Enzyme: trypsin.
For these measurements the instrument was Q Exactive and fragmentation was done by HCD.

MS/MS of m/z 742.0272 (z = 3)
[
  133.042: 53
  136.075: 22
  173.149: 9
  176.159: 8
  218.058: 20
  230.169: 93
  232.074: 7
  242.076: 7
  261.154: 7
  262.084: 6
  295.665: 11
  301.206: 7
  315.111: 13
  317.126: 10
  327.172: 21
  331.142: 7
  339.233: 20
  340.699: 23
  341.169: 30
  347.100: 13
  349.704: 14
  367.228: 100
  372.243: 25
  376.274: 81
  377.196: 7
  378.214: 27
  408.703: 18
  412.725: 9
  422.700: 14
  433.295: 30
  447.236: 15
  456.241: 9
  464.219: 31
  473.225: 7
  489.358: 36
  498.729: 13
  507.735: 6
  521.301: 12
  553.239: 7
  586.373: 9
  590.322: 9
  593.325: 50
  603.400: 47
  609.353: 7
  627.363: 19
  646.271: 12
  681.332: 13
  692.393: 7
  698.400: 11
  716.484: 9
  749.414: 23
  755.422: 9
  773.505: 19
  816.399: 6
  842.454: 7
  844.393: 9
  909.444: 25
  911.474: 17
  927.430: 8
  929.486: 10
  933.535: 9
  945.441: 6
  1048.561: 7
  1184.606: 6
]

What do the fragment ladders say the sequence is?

The precursor has m/z 742.0272 and charge 3+, which gives a neutral mass of 2223.060 Da.

Beginning at water plus a proton (19.018), read the y ions from the C-terminus:
y1 376.274: +357.256 = K(+229.16)
y2 489.358: +113.084 = L/I
y3 603.400: +114.042 = N
y4 716.484: +113.084 = L/I
y5 773.505: +57.021 = G
y6 933.535: +160.030 = C(+57.02)
y7 1048.561: +115.026 = D
Taking the last y ion from MH+ leaves 1175.51 = an open gap

Here is the b series, read from the N-terminus and starting from a proton (1.007):
b1 367.228: +366.221 = H with the terminal +229.16
b3 521.301: +154.073 = a gap that fits G + P (order open)
b4 681.332: +160.031 = C(+57.02)
b5 844.393: +163.061 = Y
b6 945.441: +101.048 = T

The complement of y 1048.561 lies 231.07 from b 945.441: a gap that fits A + C(+57.02) (order open)

These steps get as far as (tmt)-H<gap 154.073>C(cam)YT<gap 231.07>DC(cam)GLNLK(tmt), leaving the gaps open. Leu and Ile weigh the same, so both are written L.

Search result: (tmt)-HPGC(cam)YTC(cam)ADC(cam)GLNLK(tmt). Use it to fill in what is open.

PG weighs 154.074, for the gap of 154.073.
C(cam)A weighs 231.068, for the gap of 231.07.
The whole peptide comes to 2223.064 Da, against 2223.060 measured.

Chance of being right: 0.99
Identified fragments:
376.274,y1
489.358,y2
603.400,y3
716.484,y4
773.505,y5
933.535,y6
1048.561,y7
367.228,b1
521.301,b3
261.154,b3 2+
681.332,b4
341.169,b4 2+
844.393,b5
422.700,b5 2+
945.441,b6
473.225,b6 2+
553.239,b7 2+
646.271,b9 2+
586.373,y3-NH3
927.430,b6-H2O
464.219,b6-H2O 2+
339.233,a1
816.399,a5
218.058,int. GC(cam)
232.074,int. C(cam)A
262.084,int. TC(cam)
315.111,int. PGC(cam)
331.142,int. C(cam)GL
347.100,int. C(cam)AD
133.042,C(cam) immonium
136.075,Y immonium
230.169,whole tag